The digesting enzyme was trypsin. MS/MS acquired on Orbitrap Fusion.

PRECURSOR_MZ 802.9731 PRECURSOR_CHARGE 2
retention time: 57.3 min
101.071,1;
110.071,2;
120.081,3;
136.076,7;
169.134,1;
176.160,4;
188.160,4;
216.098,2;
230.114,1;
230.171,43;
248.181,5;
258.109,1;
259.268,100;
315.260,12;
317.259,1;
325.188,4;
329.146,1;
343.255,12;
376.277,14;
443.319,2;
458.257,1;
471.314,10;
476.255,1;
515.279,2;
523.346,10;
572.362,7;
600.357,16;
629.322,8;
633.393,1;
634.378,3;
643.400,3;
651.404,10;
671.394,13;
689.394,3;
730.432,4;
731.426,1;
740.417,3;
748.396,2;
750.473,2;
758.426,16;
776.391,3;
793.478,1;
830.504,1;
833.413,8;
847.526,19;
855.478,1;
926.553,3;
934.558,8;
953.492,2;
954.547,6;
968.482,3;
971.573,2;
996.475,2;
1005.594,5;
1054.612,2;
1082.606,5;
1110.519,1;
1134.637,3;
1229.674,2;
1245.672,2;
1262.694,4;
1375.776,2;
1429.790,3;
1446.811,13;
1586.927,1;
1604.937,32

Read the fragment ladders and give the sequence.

The 2+ precursor at m/z 802.9731 corresponds to a neutral mass of 1603.932 Da.

Take water plus a proton (19.018) as the start and read the y series from the C-terminus:
y1 376.277: +357.259 = K(+229.16)
y2 523.346: +147.069 = F
y3 651.404: +128.058 = Q
y4 750.473: +99.069 = V
y5 847.526: +97.053 = P
y6 934.558: +87.032 = S
y7 1005.594: +71.036 = A
y8 1134.637: +129.043 = E
y9 1262.694: +128.057 = Q
Delta mass, final y ion to intact peptide (MH+): 342.24 = L/I with the terminal +229.16

b series, read from the N-terminus, beginning at a proton (1.007):
b1 343.255: +342.248 = L/I with the terminal +229.16
b2 471.314: +128.059 = Q
b3 600.357: +129.043 = E
b4 671.394: +71.037 = A
b5 758.426: +87.032 = S
b6 855.478: +97.052 = P
b7 954.547: +99.069 = V
b8 1082.606: +128.059 = Q
b9 1229.674: +147.068 = F
Last b ion to whole peptide (MH+, less water): 357.25 = K(+229.16)

Answer: the peptide is [+229.1629]-IQEASPVQFK[+229.1629], with calculated mass 1603.934 Da. Note that the steps do not separate L from I.

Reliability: high, 99%
Fragment annotation:
230.171: cleaved tag
1604.937: prec
847.526: y5
758.426: b5
600.357: b3
376.277: y1
671.394: b4
343.255: b1
315.260: a1
523.346: y2
471.314: b2
651.404: y3
934.558: y6
572.362: a3
954.547: b7
1005.594: y7
1082.606: b8
730.432: a5
1262.694: y9
325.188: internal PVQ
634.378: y3-NH3
740.417: b5-H2O
1134.637: y8
926.553: a7
643.400: a4
120.081: immonium F
1245.672: y9-NH3
1229.674: b9
443.319: a2
750.473: y4
1054.612: a8
230.114: internal QE-CO
101.071: immonium Q
329.146: internal QEA
830.504: y5-NH3
258.109: internal QE
633.393: y3-H2O
855.478: b6